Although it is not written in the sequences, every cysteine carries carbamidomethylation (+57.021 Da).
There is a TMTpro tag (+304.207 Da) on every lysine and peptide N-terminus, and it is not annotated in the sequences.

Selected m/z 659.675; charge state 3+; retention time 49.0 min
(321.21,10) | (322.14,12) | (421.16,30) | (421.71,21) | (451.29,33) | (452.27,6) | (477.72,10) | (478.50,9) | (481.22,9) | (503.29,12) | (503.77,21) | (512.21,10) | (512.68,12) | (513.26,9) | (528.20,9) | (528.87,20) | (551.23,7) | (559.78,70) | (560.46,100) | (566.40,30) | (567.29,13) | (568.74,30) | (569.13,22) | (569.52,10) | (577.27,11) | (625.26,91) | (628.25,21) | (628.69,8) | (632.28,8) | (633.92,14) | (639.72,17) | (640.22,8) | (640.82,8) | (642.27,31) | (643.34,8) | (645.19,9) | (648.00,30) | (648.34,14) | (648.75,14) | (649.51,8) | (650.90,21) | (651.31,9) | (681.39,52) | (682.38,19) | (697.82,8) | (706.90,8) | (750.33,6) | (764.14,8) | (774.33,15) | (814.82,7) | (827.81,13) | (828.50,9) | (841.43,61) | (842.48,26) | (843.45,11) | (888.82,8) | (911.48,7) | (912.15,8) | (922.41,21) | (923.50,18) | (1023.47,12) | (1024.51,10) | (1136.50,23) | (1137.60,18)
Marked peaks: 451.29 (y1), 566.40 (y2), 681.39 (y3), 841.43 (y4), 421.16 (y4^2), 477.72 (y5^2), 528.20 (y6^2), 922.41 (b6), 1023.47 (b7), 512.21 (b7^2), 568.74 (b8^2), 503.29 (b7-H2O^2), 559.78 (b8-H2O^2), 452.27 (y1 13C), 567.29 (y2 13C), 682.38 (y3 13C), 842.48 (y4 13C), 1024.51 (b7 13C)
Peptide candidates:
* QTTTGETLCDDK (prob. 0.99)
Mods: only the fixed ones | Elemental formula: C69[13C]14H139N17[15N]4O31S | Intensity explained: 38% | Bond coverage: 6 of 11 | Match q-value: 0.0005 | Organism: Streptomyces formicae | Order taken from the database: Q1-E6

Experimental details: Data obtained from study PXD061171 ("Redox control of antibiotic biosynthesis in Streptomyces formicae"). The sample is from Streptomyces formicae. Sample details: material: whole-cell biomass; medium: SFM agar; time: 5 days growth. The peptides come from proteins digested with trypsin. Setup: Orbitrap Eclipse, CID. Fragment masses are of low resolution, good to about 0.5 m/z.